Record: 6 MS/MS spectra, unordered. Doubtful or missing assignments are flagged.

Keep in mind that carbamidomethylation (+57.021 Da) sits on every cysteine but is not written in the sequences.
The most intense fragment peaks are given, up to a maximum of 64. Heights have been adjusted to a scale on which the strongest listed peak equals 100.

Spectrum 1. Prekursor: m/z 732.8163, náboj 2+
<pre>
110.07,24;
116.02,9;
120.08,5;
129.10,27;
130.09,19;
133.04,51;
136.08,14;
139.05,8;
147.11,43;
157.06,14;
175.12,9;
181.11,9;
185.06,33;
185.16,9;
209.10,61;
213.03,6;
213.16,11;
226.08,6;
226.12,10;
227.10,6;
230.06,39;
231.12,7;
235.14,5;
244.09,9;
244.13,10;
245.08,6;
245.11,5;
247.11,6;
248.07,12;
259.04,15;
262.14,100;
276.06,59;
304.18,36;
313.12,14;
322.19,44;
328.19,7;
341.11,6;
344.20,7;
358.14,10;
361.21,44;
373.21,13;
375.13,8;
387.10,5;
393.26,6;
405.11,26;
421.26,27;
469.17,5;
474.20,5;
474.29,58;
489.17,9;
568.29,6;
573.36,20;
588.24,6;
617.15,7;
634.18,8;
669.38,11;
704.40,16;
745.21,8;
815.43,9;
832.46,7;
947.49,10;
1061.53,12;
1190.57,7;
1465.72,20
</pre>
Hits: no reliable match

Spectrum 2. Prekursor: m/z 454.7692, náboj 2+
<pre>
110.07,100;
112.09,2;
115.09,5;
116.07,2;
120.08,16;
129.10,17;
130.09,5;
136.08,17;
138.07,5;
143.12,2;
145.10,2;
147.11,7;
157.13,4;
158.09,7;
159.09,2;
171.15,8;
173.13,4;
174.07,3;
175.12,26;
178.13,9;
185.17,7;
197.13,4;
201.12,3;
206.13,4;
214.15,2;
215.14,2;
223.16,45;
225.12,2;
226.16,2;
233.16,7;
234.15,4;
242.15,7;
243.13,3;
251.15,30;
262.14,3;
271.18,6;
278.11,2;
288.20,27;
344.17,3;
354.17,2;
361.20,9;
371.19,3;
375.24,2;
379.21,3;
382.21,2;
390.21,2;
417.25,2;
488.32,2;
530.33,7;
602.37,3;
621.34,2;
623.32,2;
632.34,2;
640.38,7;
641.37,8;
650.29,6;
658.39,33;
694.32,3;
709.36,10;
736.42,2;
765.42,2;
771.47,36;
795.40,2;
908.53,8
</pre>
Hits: no peptide assigned

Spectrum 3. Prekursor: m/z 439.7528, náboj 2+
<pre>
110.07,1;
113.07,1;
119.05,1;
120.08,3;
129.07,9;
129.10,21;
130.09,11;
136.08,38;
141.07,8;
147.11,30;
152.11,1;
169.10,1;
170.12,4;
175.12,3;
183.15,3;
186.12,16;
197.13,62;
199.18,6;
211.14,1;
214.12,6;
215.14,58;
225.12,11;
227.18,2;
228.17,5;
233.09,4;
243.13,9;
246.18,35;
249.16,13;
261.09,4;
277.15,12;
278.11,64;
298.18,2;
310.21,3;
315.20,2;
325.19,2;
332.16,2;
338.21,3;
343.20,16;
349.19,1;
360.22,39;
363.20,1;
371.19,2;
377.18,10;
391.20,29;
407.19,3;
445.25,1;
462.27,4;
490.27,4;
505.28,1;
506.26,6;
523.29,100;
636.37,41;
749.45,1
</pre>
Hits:
1. EIIYNVK (low)
2. ELIYNVK (low)
I/L variants: identical fragment masses.
Identified fragments (first sequence):
<pre>
110.07,1 unassigned;
113.07,1 unassigned;
119.05,1 unassigned;
120.08,3 unassigned;
129.07,9 unassigned;
129.10,21 y1-H2O;
130.09,11 y1-NH3;
136.08,38 imm(Y);
141.07,8 unassigned;
147.11,30 y1;
152.11,1 unassigned;
169.10,1 unassigned;
170.12,4 unassigned;
175.12,3 unassigned;
183.15,3 unassigned;
186.12,16 int(NV-CO);
197.13,62 unassigned;
199.18,6 int(II-CO);
211.14,1 unassigned;
214.12,6 int(NV);
215.14,58 a2;
225.12,11 b2-H2O;
227.18,2 int(II);
228.17,5 y2-H2O;
233.09,4 unassigned;
243.13,9 b2;
246.18,35 y2;
249.16,13 int(IY-CO);
261.09,4 unassigned;
277.15,12 int(IY);
278.11,64 int(YN);
298.18,2 unassigned;
310.21,3 unassigned;
315.20,2 unassigned;
325.19,2 unassigned;
332.16,2 unassigned;
338.21,3 b3-H2O;
343.20,16 y3-NH3;
349.19,1 unassigned;
360.22,39 y3;
363.20,1 unassigned;
371.19,2 unassigned;
377.18,10 int(YNV);
391.20,29 int(IYN);
407.19,3 unassigned;
445.25,1 unassigned;
462.27,4 unassigned;
490.27,4 int(IYNV);
505.28,1 y4-H2O;
506.26,6 y4-NH3;
523.29,100 y4;
636.37,41 y5;
749.45,1 y6
</pre>

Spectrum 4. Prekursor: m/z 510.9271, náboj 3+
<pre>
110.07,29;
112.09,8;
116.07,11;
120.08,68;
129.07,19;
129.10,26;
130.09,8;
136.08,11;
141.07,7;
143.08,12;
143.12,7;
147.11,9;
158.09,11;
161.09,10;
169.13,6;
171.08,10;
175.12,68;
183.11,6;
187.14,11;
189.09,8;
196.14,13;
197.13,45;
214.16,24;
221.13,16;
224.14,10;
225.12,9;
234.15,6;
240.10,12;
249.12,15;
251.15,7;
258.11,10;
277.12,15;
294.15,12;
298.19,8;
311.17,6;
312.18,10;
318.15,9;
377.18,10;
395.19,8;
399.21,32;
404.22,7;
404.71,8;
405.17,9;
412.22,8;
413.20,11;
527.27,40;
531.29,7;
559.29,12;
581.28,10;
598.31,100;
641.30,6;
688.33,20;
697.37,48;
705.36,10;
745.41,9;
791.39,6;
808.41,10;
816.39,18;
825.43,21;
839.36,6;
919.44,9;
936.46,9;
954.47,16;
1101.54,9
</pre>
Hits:
1. QLSTFEQVAQSHR (high)
Identified fragments:
<pre>
110.07,29 imm(H);
112.09,8 imm(R-NH3);
116.07,11 unassigned;
120.08,68 imm(F);
129.07,19 unassigned;
129.10,26 unassigned;
130.09,8 unassigned;
136.08,11 unassigned;
141.07,7 unassigned;
143.08,12 unassigned;
143.12,7 unassigned;
147.11,9 unassigned;
158.09,11 y1-NH3;
161.09,10 int(ST-CO);
169.13,6 unassigned;
171.08,10 int(ST-H2O);
175.12,68 y1;
183.11,6 unassigned;
187.14,11 unassigned;
189.09,8 int(ST);
196.14,13 unassigned;
197.13,45 unassigned;
214.16,24 a2;
221.13,16 int(TF-CO);
224.14,10 b2-H2O;
225.12,9 b2-NH3;
234.15,6 unassigned;
240.10,12 int(EQ-H2O);
249.12,15 int(TF);
251.15,7 unassigned;
258.11,10 int(EQ);
277.12,15 int(FE);
294.15,12 unassigned;
298.19,8 unassigned;
311.17,6 b3-H2O;
312.18,10 unassigned;
318.15,9 unassigned;
377.18,10 unassigned;
395.19,8 unassigned;
399.21,32 y3;
404.22,7 y7-H2O++;
404.71,8 y7-NH3++;
405.17,9 unassigned;
412.22,8 b4-H2O;
413.20,11 b4-NH3;
527.27,40 y4;
531.29,7 unassigned;
559.29,12 b5-H2O;
581.28,10 y5-NH3;
598.31,100 y5;
641.30,6 unassigned;
688.33,20 b6-H2O;
697.37,48 y6;
705.36,10 unassigned;
745.41,9 unassigned;
791.39,6 unassigned;
808.41,10 y7-NH3;
816.39,18 b7-H2O;
825.43,21 y7;
839.36,6 unassigned;
919.44,9 unassigned;
936.46,9 y8-H2O;
954.47,16 y8;
1101.54,9 y9
</pre>

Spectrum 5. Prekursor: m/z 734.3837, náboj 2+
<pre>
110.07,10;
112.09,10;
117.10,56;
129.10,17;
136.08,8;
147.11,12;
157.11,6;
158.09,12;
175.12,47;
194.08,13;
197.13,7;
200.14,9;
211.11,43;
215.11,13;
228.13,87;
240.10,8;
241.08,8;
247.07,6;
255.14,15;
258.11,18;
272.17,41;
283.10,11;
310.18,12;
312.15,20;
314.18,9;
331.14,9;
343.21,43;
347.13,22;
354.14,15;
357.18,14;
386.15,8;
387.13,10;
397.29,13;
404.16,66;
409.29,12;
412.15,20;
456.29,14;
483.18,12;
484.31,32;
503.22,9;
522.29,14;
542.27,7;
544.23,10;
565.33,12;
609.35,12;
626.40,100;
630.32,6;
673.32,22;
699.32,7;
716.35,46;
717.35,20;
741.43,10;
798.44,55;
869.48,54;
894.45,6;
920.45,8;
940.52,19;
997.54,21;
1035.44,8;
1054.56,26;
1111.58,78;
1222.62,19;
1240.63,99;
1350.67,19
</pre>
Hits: not identified

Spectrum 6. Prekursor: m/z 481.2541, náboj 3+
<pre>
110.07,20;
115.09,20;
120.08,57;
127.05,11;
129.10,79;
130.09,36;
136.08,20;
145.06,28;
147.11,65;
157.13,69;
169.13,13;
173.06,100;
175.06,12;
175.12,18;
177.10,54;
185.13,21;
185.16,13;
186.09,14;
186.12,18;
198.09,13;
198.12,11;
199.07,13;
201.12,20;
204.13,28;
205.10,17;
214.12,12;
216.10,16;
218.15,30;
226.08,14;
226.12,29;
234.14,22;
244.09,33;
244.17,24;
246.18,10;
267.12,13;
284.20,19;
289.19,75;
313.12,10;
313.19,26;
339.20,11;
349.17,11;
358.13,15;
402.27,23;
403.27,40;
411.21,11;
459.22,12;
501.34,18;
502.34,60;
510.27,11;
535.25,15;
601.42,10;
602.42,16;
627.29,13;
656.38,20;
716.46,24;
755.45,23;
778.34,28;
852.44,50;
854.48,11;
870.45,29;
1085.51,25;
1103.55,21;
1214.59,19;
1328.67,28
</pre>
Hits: no peptide assigned

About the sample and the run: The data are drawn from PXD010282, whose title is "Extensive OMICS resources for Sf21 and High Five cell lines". Organisms in this study: Spodoptera frugiperda and Trichoplusia ni. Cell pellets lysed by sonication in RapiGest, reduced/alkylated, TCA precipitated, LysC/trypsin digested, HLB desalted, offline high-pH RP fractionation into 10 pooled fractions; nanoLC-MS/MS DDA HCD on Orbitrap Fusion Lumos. The peptides come from proteins digested with trypsin. These are deconvoluted peaks, so an ion of higher charge, the precursor included, can appear at its 1+ m/z.